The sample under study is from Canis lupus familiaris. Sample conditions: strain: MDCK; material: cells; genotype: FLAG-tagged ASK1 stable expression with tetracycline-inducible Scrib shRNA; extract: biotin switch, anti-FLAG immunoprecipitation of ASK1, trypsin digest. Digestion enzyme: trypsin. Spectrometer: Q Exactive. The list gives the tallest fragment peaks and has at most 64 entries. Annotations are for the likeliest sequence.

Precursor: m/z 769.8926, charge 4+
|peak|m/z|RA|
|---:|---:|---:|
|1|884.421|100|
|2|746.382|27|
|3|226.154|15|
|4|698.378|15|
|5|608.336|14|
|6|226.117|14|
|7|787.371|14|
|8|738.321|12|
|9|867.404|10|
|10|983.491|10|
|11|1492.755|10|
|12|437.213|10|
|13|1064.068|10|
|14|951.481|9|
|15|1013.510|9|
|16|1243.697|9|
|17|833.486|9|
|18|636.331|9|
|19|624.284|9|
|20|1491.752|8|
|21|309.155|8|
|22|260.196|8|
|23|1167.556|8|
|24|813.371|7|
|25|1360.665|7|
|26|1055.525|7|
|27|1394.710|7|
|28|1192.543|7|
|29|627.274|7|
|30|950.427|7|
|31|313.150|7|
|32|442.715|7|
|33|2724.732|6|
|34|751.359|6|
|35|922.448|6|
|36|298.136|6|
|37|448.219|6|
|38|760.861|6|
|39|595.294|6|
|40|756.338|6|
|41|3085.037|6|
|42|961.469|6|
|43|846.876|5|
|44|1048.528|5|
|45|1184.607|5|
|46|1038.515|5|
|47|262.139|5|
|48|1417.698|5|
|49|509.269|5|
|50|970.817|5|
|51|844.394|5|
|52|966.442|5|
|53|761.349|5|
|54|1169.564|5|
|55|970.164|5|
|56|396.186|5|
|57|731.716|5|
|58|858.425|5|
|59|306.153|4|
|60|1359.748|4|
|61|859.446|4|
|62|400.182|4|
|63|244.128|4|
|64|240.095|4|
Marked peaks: 262.139 -> y2 +DK | 448.219 -> y3 +W | 787.371 -> y6 +PNQ | 884.421 -> y7 +P | 442.715 -> y7²⁺ | 983.491 -> y8 +V | 1394.710 -> y12 | 1491.752 -> y13 +P | 746.382 -> y13²⁺ | 1064.068 -> y19²⁺ | 970.164 -> y28³⁺ | 226.117 -> b3 +PAG | 313.150 -> b4 +S | 400.182 -> b5 +S | 813.371 -> b10 | 950.427 -> b11 +H | 624.284 -> b14²⁺ +PEA | 731.716 -> b23³⁺ | 244.128 -> y2-H2O | 867.404 -> y7-NH3 | 1417.698 -> y27-NH3²⁺ | 627.274 -> b8-H2O | 1038.515 -> b22-H2O²⁺ | 226.154 -> internal-PK | 298.136 -> internal-PEA | 306.153 -> internal-PAH | 309.155 -> internal-PPN | 396.186 -> internal-PPNS | 437.213 -> internal-PPNQ | 509.269 -> internal-PPNSL | 608.336 -> internal-PPNSLV | 738.321 -> internal-PPNQWD | 1492.755 -> y13 13C
Rank 1: PAGSSSGTPAHPEALPKPPNSLVPPNQWDK, secure
Elemental formula: C137H210N38O43; Calculated mass: 3075.5414 Da; Error: -0.0 ppm; Explained intensity: 65%; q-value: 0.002; Species: Canis lupus; Precursor neutral mass: 3075.541 Da; Specificity: one end was not made by the enzyme; Residues whose order the peaks leave open: P1-A2, S6-A10, P12-A14, L15-K17, P19-L22, P25-Q27, D29-K30